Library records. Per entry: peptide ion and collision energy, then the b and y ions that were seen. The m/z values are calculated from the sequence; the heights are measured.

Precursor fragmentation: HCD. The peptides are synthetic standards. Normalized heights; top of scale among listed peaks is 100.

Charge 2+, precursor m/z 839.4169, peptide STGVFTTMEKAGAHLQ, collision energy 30
147.076	100	y1
189.087	22	b2
246.108	70	b3
260.160	52	y2
345.177	81	b4
397.219	50	y3
468.257	7	y4
492.245	18	b5
492.750	7	y9++
525.278	31	y5
543.274	12	y10++
593.293	10	b6
593.798	30	y11++
596.315	46	y6
641.311	6	b13++
667.332	65	y12++
694.341	6	b7
709.840	45	b14++
716.866	10	y13++
724.410	45	y7
745.377	40	y14++
766.382	36	b15++
795.901	7	y15++
853.453	52	y8
984.493	57	y9
1085.541	65	y10
1153.556	9	b11
1186.589	93	y11
1333.657	93	y12
1418.673	21	b14
1489.747	6	y14
1531.757	6	b15

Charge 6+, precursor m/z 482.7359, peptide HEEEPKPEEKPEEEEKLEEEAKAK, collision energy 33
147.113	24	y1
173.626	3	y3++
209.145	56	y4++
218.150	44	y2
267.109	67	b2
273.666	2	y5++
283.136	1	b7+++
306.503	4	y8+++
311.627	1	b5++
338.187	3	y6++
346.245	23	y3
349.201	4	y9+++
375.674	4	b6++
392.215	6	y10+++
396.151	33	b3
402.709	7	y7++
417.282	26	y4
424.201	5	b7++
435.230	1	y11+++
444.214	2	b11+++
459.251	17	y8++
478.244	2	y12+++
487.228	3	b12+++
488.722	11	b8++
521.258	3	y13+++
525.194	100	b4
530.242	5	b13+++
546.325	15	y5
553.243	11	b9++
553.609	32	y14+++
573.257	6	b14+++
587.819	3	y10++
596.307	2	y15+++
616.271	8	b15+++
617.291	10	b10++
622.247	13	b5
652.341	3	y11++
658.969	2	b16+++
675.367	18	y6
682.336	3	y17+++
696.664	3	b17+++
714.686	6	y18+++
716.862	7	y12++
750.342	9	b6
781.383	6	y13++
804.410	15	y7
829.910	8	y14++
859.381	2	b14++
917.494	5	y8
923.903	3	b15++

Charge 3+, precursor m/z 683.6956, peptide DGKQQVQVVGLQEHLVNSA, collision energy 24
177.087	49	y2
291.130	32	y3
328.672	7	b6++
392.701	60	b7++
429.209	6	b4
442.235	96	b8++
491.769	26	b9++
520.280	13	b10++
557.268	14	b5
576.822	13	b11++
583.812	11	y11++
640.341	7	y6
640.852	5	b12++
656.336	30	b6
769.384	15	y7
773.902	16	b14++
784.395	40	b7
830.444	32	b15++
879.979	100	b16++
883.463	38	b8
897.442	16	y8
937.000	67	b17++
980.516	10	b18++
982.532	16	b9
1010.527	8	y9
1039.553	11	b10
1067.548	42	y10
1166.616	15	y11

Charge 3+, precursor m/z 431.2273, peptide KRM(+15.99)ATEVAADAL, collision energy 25
132.102	35	y1
203.139	7	y2
367.187	2	b6++
416.721	10	b7++
452.239	27	b8++
487.758	19	b9++
503.276	1	b4
545.271	100	b10++
580.790	26	b11++
604.324	1	b5
733.366	2	b6
832.435	2	b7
903.472	2	b8
974.509	1	b9
1089.536	2	b10

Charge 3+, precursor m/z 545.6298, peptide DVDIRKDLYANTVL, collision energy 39
132.102	100	y1
215.103	38	b2
231.170	8	y2
330.130	33	b3
421.722	8	b7++
478.264	3	b8++
559.796	7	b9++
595.314	6	b10++
599.315	11	b5
652.336	11	b11++
680.361	11	y6
842.437	27	b7
955.521	14	b8
1118.584	9	b9
1189.621	6	b10